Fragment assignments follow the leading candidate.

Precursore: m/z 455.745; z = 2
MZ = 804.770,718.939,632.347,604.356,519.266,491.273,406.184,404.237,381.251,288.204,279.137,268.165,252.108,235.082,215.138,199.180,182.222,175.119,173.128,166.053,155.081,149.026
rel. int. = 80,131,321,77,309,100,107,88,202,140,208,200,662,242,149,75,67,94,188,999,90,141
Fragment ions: 166.05 (y1), 279.14 (y2), 252.11 (b2), 406.18 (b4), 519.27 (b5), 632.35 (b6), 215.14 (y2-CH4SO), 235.08 (b2-NH3), 491.27 (a5), 604.36 (a6), 155.08 (int. PG), 268.17 (int. PGL), 381.25 (int. PGLL)
Peptide: NHPGLLLM[Oxidation], probability 99%
Modified residues: oxidation on M8
Species: Homo sapiens
Termini: one end was not made by the enzyme

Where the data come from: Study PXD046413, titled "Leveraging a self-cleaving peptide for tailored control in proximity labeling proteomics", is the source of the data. The sample derives from Homo sapiens. Sample conditions: material: cells; extract: streptavidin pull-down of biotinylated proteins. Protease for the digest: trypsin. Source instrument: Q Exactive HF. Multiply charged fragments may be listed at their singly charged m/z, since the data were charge-deconvoluted.